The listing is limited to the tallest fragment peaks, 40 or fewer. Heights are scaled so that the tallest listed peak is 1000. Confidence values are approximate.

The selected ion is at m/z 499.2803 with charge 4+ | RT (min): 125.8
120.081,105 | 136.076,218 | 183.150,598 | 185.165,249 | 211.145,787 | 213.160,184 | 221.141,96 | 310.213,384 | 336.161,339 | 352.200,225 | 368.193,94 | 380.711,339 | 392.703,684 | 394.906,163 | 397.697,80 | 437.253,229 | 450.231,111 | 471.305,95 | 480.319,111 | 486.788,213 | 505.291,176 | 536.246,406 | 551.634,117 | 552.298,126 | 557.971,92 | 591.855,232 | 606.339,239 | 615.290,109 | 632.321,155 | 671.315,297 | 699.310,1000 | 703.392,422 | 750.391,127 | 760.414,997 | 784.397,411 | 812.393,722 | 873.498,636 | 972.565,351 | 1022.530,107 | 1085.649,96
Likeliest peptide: TYRDYLPLVLGPTAMRK [0.99]
Calculated monoisotopic mass: 1993.0819 Da
Precursor mass error: +5.1 ppm
Explained intensity: 82%
Bonds covered: 10 of 16
Source protein: Myeloperoxidase (MPO, P05164)
Residues: 458-474
Measured neutral mass: 1993.092 Da
Annotation: y4 = 505.29; y5 = 606.34; y6 = 703.39; y6^2 = 352.20; y7 = 760.41; y7^2 = 380.71; y8 = 873.50; y8^2 = 437.25; y9 = 972.57; y9^2 = 486.79; y10 = 1085.65; y11^2 = 591.86; y11^3 = 394.91; b4 = 536.25; b5 = 699.31; b6 = 812.39; b8 = 1022.53; b6-H2O^2 = 397.70; b9-H2O^2 = 552.30; a5 = 671.32; a6 = 784.40; internal LP-CO = 183.15; internal LV-CO = 185.17; internal LP = 211.15; internal LV = 213.16; internal PLV = 310.21; internal PLVLG = 480.32; immonium Y = 136.08

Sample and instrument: Species: Homo sapiens. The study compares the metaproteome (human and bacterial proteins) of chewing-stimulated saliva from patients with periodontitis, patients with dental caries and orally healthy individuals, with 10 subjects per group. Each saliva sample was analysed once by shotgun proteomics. Fragmentation | HCD.